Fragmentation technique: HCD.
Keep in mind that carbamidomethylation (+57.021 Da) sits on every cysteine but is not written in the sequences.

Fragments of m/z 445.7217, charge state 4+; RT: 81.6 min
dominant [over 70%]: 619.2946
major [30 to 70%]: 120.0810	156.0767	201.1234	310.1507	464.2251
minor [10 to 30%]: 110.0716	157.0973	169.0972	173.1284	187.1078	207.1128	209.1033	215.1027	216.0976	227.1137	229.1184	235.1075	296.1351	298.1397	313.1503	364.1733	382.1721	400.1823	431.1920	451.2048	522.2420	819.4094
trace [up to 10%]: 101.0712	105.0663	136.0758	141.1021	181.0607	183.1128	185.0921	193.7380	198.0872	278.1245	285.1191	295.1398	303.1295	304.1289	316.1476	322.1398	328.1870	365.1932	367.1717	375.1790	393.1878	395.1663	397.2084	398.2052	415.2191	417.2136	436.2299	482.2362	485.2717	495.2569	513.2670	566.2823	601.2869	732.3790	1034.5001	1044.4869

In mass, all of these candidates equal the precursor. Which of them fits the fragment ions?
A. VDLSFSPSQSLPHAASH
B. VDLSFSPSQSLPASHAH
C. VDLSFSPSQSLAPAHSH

Choose B, VDLSFSPSQSLPASHAH.

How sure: confident
Fragment annotation: 619.2946 = y6 | 201.1234 = int. LS | 120.0810 = F immonium | 310.1507 = y6 2+ | 156.0767 = y1 | 464.2251 = int. PASHA | 298.1397 = int. DLS-H2O | 110.0716 = H immonium | 451.2048 = y4 | 215.1027 = b2 | 207.1128 = int. SF-CO | 522.2420 = y5 | 187.1078 = a2 | 173.1284 = int. LS-CO | 400.1823 = int. SPSQ | 227.1137 = y2 | 169.0972 = int. PA | 216.0976 = int. SQ | 235.1075 = int. SF | 209.1033 = y2-H2O | 313.1503 = int. PSQ | 819.4094 = y8 | 229.1184 = int. DL | 157.0973 = int. SP-CO | 296.1351 = int. ASH | 364.1733 = y3 | 285.1191 = int. SQS-H2O | 185.0921 = int. SP | 397.2084 = b4-H2O | 601.2869 = y6-H2O | 101.0712 = Q immonium | 732.3790 = y7 | 393.1878 = int. PASH | 141.1021 = int. PA-CO | 295.1398 = int. PSQ-H2O | 415.2191 = b4 | 304.1289 = int. SFS-H2O | 367.1717 = int. ASHA | 328.1870 = b3 | 316.1476 = int. DLS | 198.0872 = int. SQ-H2O | 322.1398 = int. SFS | 303.1295 = int. SQS | 1034.5001 = y10 | 566.2823 = y11 2+ | 278.1245 = int. ASH-H2O | 183.1128 = int. LS-H2O | 513.2670 = int. PSQSL